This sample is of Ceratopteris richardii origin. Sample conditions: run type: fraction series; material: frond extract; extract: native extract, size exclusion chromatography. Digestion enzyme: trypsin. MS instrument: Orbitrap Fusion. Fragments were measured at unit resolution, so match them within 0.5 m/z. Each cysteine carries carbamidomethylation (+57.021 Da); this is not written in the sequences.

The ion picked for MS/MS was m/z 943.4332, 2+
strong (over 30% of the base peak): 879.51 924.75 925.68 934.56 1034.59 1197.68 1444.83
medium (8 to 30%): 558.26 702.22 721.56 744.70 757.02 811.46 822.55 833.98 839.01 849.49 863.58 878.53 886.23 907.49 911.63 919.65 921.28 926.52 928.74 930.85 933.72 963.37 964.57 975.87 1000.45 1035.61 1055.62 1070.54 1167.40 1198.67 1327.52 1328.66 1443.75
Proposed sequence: EISDEDYANFFHSIAK [confident, 99%]
Modified residues: none
Elemental formula: C85H120N20O29
Monoisotopic mass: 1884.8530 Da
Bond coverage: 7 of 15
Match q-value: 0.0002
Taxon: Ceratopteris richardii
Marked peaks: precursor-H2O^2 934.56, y10 1197.68, y9 1034.59, y6 702.22, y14^2 822.55, y8 963.37, y7 849.49, y9 isotope 1035.61, y10 isotope 1198.67, y12^2 721.56, b10-NH3 1167.40